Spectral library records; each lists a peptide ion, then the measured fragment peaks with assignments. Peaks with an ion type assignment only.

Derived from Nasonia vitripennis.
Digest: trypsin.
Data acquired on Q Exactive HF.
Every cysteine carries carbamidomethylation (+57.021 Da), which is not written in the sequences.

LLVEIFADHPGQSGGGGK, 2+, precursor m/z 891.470
129.102 (28) (y1-H2O)
130.086 (11) (y1-NH3)
147.113 (22) (y1)
199.180 (37) (a2)
201.123 (9) (int VE-CO)
204.134 (7) (y2)
227.175 (64) (b2)
229.118 (21) (int VE)
243.131 (7) (int EI)
261.157 (14) (y3)
326.243 (23) (b3)
330.142 (9) (int GQSG)
342.202 (24) (int LVE)
375.197 (9) (y5)
390.202 (8) (int EIF)
427.289 (11) (a4)
455.285 (52) (b4)
462.229 (14) (y6)
540.373 (7) (a5)
568.371 (11) (b5)
607.781 (12) (y13^2)
647.312 (15) (y8)
664.321 (18) (y14^2)
728.845 (15) (y15^2)
744.362 (100) (y9)
778.375 (33) (y16^2)
834.917 (10) (y17^2)
863.414 (9) (y10-H2O)
881.420 (38) (y10)
882.447 (25) (prec-H2O^2)
996.445 (27) (y11)
1010.566 (8) (a9)
1038.568 (16) (b9)
1067.483 (45) (y12)
1196.538 (10) (y13-H2O)
1197.526 (7) (y13-NH3)
1214.553 (73) (y13)
1327.640 (24) (y14)
1456.681 (24) (y15)
1555.749 (13) (y16)
Match confidence: probable

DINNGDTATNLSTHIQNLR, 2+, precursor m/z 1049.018
175.119 (56) (y1)
201.122 (29) (a2)
229.118 (20) (b2)
288.202 (13) (y2)
401.140 (13) (int NNGD)
402.245 (21) (y3)
530.303 (72) (y4)
643.388 (44) (y5)
734.894 (24) (y13^2)
780.445 (51) (y6)
820.919 (23) (y15^2)
877.937 (15) (y16^2)
881.497 (44) (y7)
934.960 (32) (y17^2)
968.524 (98) (y8)
1040.000 (35) (prec-H2O^2)
1040.508 (100) (prec-NH3^2)
1081.610 (31) (y9)
1129.516 (18) (b11)
1195.650 (57) (y10)
1296.701 (80) (y11)
1367.742 (41) (y12)
1454.650 (15) (b14)
1468.784 (42) (y13)
1567.741 (13) (b15)
1583.804 (27) (y14)
1640.822 (18) (y15)
1641.825 (21) (y15+i)
1754.857 (17) (y16)
Match confidence: confident

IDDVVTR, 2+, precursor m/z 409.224
72.081 (4) (V immonium)
86.097 (100) (L/I immonium)
175.119 (9) (y1)
201.123 (14) (a2)
229.118 (11) (b2)
259.140 (3) (y2-NH3)
276.166 (4) (y2)
330.131 (1) (int DDV)
344.145 (6) (b3)
358.208 (2) (y3-NH3)
375.235 (13) (y3)
474.303 (13) (y4)
589.330 (19) (y5)
704.358 (9) (y6)
Match confidence: confident